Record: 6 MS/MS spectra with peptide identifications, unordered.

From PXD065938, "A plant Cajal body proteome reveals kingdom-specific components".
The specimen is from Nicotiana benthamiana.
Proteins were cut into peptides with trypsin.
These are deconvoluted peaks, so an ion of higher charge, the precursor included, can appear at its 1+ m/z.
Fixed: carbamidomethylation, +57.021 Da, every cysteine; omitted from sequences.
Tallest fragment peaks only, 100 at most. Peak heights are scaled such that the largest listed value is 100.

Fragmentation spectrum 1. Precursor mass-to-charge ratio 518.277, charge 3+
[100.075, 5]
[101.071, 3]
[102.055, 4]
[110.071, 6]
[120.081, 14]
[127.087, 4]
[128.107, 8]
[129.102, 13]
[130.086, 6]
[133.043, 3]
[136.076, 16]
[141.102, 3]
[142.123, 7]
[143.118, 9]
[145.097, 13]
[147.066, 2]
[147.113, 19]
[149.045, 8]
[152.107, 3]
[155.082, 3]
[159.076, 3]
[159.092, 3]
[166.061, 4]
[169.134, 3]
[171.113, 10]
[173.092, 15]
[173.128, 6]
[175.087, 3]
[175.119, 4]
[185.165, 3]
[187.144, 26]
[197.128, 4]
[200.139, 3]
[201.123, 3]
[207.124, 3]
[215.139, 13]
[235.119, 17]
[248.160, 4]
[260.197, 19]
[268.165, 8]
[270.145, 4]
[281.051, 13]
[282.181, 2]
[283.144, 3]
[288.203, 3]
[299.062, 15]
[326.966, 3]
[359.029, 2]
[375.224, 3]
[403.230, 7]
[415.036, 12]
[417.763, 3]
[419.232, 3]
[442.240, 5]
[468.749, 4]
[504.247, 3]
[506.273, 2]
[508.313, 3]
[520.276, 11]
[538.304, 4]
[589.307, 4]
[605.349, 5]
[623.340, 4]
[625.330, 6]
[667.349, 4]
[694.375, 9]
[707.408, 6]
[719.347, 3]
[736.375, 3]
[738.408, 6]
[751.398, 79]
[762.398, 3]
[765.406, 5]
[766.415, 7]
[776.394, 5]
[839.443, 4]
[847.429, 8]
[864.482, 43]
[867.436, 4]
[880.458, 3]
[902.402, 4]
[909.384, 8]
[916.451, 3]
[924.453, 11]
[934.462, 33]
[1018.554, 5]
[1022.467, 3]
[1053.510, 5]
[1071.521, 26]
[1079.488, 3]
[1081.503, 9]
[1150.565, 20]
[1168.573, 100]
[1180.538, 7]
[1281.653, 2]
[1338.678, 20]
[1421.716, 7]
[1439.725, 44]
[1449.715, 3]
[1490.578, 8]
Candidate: ITGLPHSASWQDLK
Est. probability: 99%
Modified residues: none; Calculated monoisotopic mass: 1551.8045 Da
Fragment matches: imm Q 101.071, imm H 110.071, y1-H2O 129.102, y1-NH3 130.086, y1 147.113, imm W 159.092, a2 187.144, b2-H2O 197.128, b2 215.139, y2 260.197, GLP internal 268.165, y3 375.224, y6 776.394, y7 847.429, y8-H2O 916.451, y8 934.462, y9-H2O 1053.510, y9 1071.521, y10-H2O 1150.565, y10 1168.573, y11 1281.653, y12 1338.678, y13-H2O 1421.716, y13 1439.725

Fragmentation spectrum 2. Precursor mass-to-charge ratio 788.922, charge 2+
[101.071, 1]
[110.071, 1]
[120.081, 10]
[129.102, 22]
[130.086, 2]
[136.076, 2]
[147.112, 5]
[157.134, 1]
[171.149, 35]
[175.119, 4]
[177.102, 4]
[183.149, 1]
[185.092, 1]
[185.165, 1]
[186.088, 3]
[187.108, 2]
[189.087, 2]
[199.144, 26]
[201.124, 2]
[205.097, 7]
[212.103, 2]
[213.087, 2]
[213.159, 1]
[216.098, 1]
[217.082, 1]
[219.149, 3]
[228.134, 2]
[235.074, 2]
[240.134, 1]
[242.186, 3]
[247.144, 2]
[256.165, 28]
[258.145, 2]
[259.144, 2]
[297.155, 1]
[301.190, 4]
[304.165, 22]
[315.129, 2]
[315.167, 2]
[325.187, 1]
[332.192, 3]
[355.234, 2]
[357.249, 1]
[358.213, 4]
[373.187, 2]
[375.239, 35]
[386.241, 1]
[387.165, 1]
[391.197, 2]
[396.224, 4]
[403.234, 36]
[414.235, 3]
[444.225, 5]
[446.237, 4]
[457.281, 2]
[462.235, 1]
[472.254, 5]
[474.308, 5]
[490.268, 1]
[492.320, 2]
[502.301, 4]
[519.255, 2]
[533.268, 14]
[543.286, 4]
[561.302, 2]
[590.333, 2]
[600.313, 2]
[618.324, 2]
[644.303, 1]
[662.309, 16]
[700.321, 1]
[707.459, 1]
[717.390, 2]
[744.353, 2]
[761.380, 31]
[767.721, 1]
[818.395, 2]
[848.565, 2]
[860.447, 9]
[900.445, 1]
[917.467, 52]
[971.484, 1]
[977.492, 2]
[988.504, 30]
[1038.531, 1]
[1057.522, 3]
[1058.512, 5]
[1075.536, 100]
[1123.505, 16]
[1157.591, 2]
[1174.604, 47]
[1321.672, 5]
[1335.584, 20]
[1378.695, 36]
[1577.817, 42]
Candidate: VVGFVSAGVVESNGQK
Est. probability: 99%
Modified residues: none; Calculated monoisotopic mass: 1575.8257 Da
Fragment matches: imm Q 101.071, imm F 120.081, y1-H2O 129.102, y1-NH3 130.086, y1 147.112, a2 171.149, GF-CO internal 177.102, GQ internal 186.088, VS internal 187.108, ES-CO internal 189.087, b2 199.144, GF internal 205.097, SAG internal 216.098, ES internal 217.082, FV-CO internal 219.149, AGV internal 228.134, FV internal 247.144, b3 256.165, y2-NH3 258.145, VGF internal 304.165, y3-NH3 315.167, y3 332.192, a4 375.239, GFVS internal 391.197, b4 403.234, y4 446.237, a5 474.308, b5 502.301, y5 533.268, y6-H2O 644.303, y6 662.309, b8 717.390, y7-NH3 744.353, y7 761.380, y8 860.447, y9-NH3 900.445, y9 917.467, y10-NH3 971.484, y10 988.504, y11-H2O 1057.522, y11-NH3 1058.512, y11 1075.536, y12 1174.604, y13 1321.672, y14 1378.695

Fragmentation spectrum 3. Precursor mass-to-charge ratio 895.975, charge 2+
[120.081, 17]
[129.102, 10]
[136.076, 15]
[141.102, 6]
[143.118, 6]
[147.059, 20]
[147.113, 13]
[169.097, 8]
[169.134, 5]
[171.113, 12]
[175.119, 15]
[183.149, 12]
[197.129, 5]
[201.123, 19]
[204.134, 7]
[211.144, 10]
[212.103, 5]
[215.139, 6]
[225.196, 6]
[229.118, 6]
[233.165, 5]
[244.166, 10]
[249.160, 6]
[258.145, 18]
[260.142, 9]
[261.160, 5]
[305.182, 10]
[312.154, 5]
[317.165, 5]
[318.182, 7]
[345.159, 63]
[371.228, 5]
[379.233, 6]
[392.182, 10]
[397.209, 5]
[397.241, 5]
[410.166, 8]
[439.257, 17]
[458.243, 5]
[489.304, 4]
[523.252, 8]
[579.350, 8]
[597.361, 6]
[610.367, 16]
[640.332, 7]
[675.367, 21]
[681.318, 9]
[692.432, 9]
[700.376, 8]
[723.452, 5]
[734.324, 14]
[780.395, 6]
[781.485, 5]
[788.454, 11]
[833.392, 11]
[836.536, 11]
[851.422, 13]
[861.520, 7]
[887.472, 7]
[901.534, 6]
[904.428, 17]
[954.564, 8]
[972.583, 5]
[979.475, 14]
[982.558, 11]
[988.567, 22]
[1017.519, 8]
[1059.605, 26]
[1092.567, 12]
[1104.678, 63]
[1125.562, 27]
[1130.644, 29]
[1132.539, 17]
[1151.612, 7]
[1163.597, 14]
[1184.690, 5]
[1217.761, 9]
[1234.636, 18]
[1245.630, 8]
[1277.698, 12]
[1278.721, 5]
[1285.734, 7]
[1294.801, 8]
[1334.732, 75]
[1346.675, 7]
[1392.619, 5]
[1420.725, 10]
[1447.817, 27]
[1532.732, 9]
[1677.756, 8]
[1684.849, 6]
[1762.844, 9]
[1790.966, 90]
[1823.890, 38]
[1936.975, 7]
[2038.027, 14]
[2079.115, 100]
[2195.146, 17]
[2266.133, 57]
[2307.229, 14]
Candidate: SGLLWAALQAVSTGSSSR
Est. probability: 90%
Modified residues: none; Calculated monoisotopic mass: 1789.9323 Da
Fragment matches: y1 175.119, b3 258.145, b4 371.228, y7 681.318, y8 780.395, y9 851.422, precursor-NH3++ 887.472, y10 979.475, y11 1092.567, y12 1163.597, y13 1234.636, y14 1420.725

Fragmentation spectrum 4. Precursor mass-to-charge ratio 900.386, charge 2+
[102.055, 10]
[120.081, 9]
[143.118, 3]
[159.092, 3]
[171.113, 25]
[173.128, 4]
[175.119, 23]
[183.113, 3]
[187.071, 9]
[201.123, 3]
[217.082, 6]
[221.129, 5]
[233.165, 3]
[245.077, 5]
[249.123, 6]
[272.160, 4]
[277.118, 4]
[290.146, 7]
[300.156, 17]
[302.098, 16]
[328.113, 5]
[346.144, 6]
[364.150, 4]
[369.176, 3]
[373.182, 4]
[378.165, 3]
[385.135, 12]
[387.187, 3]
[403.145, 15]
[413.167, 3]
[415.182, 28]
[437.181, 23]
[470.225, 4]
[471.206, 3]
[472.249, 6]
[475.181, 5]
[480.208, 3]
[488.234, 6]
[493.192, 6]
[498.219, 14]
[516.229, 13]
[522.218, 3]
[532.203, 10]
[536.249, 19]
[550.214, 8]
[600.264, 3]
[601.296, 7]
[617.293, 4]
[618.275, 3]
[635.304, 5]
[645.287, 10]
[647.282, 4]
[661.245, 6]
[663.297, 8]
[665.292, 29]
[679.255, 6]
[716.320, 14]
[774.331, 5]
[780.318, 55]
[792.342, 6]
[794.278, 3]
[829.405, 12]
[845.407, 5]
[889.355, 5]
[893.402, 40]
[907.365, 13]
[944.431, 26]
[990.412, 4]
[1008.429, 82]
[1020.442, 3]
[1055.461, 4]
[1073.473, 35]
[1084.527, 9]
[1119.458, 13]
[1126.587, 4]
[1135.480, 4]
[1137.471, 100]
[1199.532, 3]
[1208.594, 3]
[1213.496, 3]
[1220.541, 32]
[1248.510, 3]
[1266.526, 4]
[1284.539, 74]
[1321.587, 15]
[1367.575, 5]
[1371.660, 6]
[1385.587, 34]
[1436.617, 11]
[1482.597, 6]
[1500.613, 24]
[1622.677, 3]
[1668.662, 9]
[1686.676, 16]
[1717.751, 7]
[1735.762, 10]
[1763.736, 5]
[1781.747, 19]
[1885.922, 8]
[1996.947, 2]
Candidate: IGEDTFEDLDEVM[+15.9949]DR
Est. probability: 99%
Modified residues: oxidation on M13; Calculated monoisotopic mass: 1798.7567 Da
Fragment matches: imm E 102.055, imm F 120.081, a2 143.118, b2 171.113, y1 175.119, GE internal 187.071, DT internal 217.082, TF-CO internal 221.129, ED internal 245.077, TF internal 249.123, a3 272.160, FE internal 277.118, y2 290.146, b3 300.156, GED internal 302.098, DTF internal 364.150, y3-CH4SO 373.182, TFE internal 378.165, a4 387.187, GEDT internal 403.145, b4 415.182, y3 437.181, y4-CH4SO 472.249, a5 488.234, EDTF internal 493.192, b5-H2O 498.219, b5 516.229, y4 536.249, y5-CH4SO 601.296, a6 635.304, b6-H2O 645.287, y5-H2O 647.282, b6 663.297, y5 665.292, y6-CH4SO 716.320, b7-H2O 774.331, y6 780.318, b7 792.342, y7-CH4SO 829.405, b8-H2O 889.355, y7 893.402, b8 907.365, y8-CH4SO 944.431, y8-H2O 990.412, y8 1008.429, b9 1020.442, y9-CH4SO 1073.473, y9-H2O 1119.458, b10 1135.480, y9 1137.471, y10-CH4SO 1220.541, y10-H2O 1266.526, y10 1284.539, y11-CH4SO 1321.587, y11-H2O 1367.575, y11 1385.587, y12-CH4SO 1436.617, y12-H2O 1482.597, y12 1500.613, y14-CH4SO 1622.677, y14-H2O 1668.662, y14 1686.676

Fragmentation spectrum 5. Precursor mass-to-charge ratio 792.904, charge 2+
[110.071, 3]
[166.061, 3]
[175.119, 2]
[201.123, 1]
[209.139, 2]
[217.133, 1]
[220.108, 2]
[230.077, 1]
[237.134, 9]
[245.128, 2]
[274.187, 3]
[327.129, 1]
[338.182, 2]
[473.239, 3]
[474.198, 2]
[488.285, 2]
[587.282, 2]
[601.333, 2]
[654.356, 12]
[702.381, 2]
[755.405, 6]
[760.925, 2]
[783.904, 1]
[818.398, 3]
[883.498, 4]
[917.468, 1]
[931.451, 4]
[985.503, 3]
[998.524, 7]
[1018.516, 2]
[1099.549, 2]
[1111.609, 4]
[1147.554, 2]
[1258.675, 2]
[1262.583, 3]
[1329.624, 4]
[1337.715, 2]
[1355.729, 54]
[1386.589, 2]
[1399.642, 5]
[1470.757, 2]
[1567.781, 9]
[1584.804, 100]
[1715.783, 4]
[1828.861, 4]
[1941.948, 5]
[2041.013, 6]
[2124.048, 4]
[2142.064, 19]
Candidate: NDPFLDKTPGPEVR
Est. probability: 99%
Modified residues: none; Calculated monoisotopic mass: 1583.7944 Da
Fragment matches: y1 175.119, b2 230.077, y2 274.187, b3 327.129, DPFL internal 473.239, b4 474.198, b5 587.282, PFLDK internal 601.333, y6 654.356, PFLDKT internal 702.381, y7 755.405, precursor-H2O++ 783.904, y8 883.498, b8 931.451, y9 998.524, y10 1111.609, y11 1258.675, y12-H2O 1337.715, y12 1355.729, y13 1470.757, precursor 1584.804

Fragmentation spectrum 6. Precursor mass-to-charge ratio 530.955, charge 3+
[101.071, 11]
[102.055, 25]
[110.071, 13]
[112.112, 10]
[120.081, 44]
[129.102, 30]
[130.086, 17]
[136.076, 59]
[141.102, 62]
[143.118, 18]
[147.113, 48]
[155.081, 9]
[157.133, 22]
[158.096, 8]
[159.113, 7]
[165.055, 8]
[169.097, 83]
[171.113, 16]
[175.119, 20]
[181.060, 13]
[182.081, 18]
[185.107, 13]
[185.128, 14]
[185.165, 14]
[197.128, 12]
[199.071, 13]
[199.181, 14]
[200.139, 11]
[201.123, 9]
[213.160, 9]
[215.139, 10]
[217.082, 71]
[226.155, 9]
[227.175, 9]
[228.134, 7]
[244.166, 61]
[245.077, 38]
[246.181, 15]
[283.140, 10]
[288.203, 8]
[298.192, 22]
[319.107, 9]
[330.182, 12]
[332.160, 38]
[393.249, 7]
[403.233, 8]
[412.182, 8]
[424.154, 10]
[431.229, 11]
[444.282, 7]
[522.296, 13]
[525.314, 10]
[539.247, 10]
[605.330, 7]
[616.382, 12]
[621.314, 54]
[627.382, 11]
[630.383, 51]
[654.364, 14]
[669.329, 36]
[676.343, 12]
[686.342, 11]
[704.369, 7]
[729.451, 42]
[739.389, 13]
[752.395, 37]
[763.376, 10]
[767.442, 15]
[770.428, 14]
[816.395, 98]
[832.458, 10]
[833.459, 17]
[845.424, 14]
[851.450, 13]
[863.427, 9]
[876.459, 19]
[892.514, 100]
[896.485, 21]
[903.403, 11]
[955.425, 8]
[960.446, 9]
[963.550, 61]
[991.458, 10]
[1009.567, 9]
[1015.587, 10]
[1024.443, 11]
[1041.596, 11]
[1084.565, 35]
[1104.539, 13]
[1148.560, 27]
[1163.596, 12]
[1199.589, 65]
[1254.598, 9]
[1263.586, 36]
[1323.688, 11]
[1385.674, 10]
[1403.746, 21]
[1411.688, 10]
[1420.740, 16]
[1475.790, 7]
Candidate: LGPGQEIELEAHAVK
Est. probability: 90%
Modified residues: none; Calculated monoisotopic mass: 1589.8413 Da
Fragment matches: imm Q 101.071, imm E 102.055, imm H 110.071, y1-H2O 129.102, y1-NH3 130.086, a2 143.118, y1 147.113, y3++ 159.113, b2 171.113, y2 246.181, y5 525.314, y14++ 739.389, y7 767.442, y8 896.485, y9 1009.567, y12 1323.688, y13 1420.740